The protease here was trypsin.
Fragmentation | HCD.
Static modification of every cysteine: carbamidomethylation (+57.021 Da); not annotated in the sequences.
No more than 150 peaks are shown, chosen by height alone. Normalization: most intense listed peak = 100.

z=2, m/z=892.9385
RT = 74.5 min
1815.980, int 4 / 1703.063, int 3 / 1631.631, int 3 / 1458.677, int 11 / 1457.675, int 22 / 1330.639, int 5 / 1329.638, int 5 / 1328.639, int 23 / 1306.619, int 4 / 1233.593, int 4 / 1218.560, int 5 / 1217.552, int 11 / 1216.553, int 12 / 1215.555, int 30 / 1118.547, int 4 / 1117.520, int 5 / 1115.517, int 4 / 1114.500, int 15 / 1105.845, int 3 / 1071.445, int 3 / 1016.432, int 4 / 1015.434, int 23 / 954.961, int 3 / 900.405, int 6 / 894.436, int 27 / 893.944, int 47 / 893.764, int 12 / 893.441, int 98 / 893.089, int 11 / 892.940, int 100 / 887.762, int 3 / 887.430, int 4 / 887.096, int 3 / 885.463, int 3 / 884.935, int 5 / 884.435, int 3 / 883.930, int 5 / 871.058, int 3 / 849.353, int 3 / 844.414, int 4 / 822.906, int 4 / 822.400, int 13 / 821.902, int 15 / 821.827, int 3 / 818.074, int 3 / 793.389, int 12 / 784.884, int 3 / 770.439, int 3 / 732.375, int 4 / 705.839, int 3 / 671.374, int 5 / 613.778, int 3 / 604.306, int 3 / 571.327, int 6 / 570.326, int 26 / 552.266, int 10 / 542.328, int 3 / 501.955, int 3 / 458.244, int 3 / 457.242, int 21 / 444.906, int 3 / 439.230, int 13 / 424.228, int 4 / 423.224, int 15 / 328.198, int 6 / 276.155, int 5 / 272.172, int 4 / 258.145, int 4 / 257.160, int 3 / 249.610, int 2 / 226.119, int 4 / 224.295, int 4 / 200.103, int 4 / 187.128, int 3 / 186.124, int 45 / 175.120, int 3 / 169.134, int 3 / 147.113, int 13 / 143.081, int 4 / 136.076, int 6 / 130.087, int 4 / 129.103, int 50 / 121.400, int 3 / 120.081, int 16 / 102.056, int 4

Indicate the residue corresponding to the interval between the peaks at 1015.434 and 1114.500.
It works out to 99.066, which fits valine (V) (residue mass 99.068).

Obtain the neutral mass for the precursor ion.
1783.862 Da, the result of (m/z minus 1.00728) times 2.

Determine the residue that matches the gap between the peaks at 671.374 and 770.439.
They sit 99.065 apart, and that matches valine (V) (residue mass 99.068).

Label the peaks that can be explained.
147.113 = y(1) | 276.155 = y(2) | 423.224 = y(3) | 552.266 = y(4) | 900.405 = y(7) | 1015.434 = y(8) | 1114.500 = y(9) | 1215.555 = y(10) | 1328.639 = y(11) | 1457.675 = y(12) | 793.389 = y(13)++ | 821.902 = y(14)++ | 143.081 = b(2) | 200.103 = b(3) | 328.198 = b(4) | 457.242 = b(5) | 570.326 = b(6) | 671.374 = b(7) | 770.439 = b(8) | 885.463 = b(9) | 1233.593 = b(12) | 129.103 = y(1)-H2O | 130.087 = y(1)-NH3 | 258.145 = y(2)-H2O | 784.884 = y(13)-NH3++ | 439.230 = b(5)-H2O | 542.328 = a(6) | 883.930 = p-H2O++ | 892.940 = p++ | 186.124 = internal-GK | 257.160 = internal-AGK | 102.056 = imm(E) | 120.081 = imm(F) | 187.128 = internal-GK isotope | 424.228 = y(3) isotope | 458.244 = b(5) isotope | 571.327 = b(6) isotope | 822.400 = y(14)++ isotope | 822.906 = y(14)++ 2nd isotope | 884.435 = p-H2O++ isotope | 884.935 = p-H2O++ 2nd isotope | 893.441 = p++ isotope | 893.944 = p++ 2nd isotope | 1016.432 = y(8) isotope | 1216.553 = y(10) isotope | 1217.552 = y(10) 2nd isotope | 1218.560 = y(10) 3rd isotope | 1329.638 = y(11) isotope | 1330.639 = y(11) 2nd isotope | 1458.677 = y(12) isotope

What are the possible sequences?
AAGKELTVDNSFEFEK (99%)

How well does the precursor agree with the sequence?
Calculation gives m/z 892.9387, hence an error of -0.2 ppm.

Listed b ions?
b2, b3, b4, b5, b6, b7, b8, b9 and b12.

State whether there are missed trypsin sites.
Missed sites: 1, after K4.